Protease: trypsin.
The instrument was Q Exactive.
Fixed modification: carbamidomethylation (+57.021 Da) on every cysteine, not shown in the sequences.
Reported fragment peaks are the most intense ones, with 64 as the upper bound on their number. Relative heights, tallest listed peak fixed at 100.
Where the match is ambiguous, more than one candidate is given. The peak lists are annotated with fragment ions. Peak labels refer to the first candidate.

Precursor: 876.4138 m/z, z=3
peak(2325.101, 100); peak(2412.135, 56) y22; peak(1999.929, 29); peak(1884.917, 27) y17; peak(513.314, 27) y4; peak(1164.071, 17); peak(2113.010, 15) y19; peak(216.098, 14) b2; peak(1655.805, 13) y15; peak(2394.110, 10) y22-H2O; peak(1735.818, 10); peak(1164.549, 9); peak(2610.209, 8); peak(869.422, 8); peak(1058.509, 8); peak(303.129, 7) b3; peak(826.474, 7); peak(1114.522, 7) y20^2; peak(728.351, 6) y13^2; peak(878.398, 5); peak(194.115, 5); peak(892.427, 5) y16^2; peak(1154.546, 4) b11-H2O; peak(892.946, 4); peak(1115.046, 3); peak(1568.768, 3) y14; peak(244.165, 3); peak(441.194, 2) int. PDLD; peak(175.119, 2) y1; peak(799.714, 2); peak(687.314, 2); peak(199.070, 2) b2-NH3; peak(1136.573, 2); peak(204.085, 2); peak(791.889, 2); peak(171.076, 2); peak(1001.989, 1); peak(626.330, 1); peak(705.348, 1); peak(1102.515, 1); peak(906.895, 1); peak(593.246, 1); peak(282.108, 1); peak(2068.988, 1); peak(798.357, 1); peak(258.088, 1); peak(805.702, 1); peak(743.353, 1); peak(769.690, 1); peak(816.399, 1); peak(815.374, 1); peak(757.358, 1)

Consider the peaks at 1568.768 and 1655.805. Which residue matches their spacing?
It works out to 87.037, which fits serine (S) (residue mass 87.032).

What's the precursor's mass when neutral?
The calculation (m/z − 1.00728) × 3 returns 2626.220 Da.

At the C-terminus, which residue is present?
Arginine, i.e. R.

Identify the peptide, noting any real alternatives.
TNSPDLDTQSLSHSSGTDRDPLQR
Probability: 99%

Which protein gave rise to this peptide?
Actin-binding LIM protein 2 (ABLIM2, Q6H8Q1), residues 474 to 497.

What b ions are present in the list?
b2 and b3.

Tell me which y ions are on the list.
y1, y4, y13, y14, y15, y16, y17, y19, y20 and y22.

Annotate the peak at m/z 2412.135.
m/z 2412.135, ion y22, the last 22 residues (SPDLDTQSLSHSSGTDRDPLQR), charge 1+.